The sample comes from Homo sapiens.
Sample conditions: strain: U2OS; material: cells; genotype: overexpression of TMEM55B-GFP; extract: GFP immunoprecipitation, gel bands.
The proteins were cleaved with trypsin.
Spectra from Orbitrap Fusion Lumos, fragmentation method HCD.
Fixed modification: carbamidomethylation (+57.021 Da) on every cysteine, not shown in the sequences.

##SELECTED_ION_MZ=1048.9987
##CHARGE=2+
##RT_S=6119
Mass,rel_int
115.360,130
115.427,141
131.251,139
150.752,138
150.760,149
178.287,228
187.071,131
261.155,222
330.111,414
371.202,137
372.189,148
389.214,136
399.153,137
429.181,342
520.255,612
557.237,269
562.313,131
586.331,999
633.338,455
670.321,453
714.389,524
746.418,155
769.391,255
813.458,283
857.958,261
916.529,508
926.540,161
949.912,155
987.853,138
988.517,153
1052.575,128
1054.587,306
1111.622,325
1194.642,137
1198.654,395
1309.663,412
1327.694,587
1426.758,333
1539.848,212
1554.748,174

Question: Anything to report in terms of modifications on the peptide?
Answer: No, none.

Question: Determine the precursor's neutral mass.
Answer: 2095.983 Da [(m/z − 1.00728) × 2].

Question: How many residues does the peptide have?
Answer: It has 18 residues.

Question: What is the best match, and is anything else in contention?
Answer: {"DAIENNMDFMGLIIMQNK": "near certain"}

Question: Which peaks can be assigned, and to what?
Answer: [(261.155, "y2"), (389.214, "y3"), (520.255, "y4"), (633.338, "y5"), (746.418, "y6"), (916.529, "y8"), (1194.642, "y10"), (1309.663, "y11"), (1554.748, "y13"), (187.071, "b2"), (371.202, "y3-H2O"), (372.189, "y3-NH3")]

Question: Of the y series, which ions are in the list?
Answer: y2, y3, y4, y5, y6, y8, y10, y11 and y13.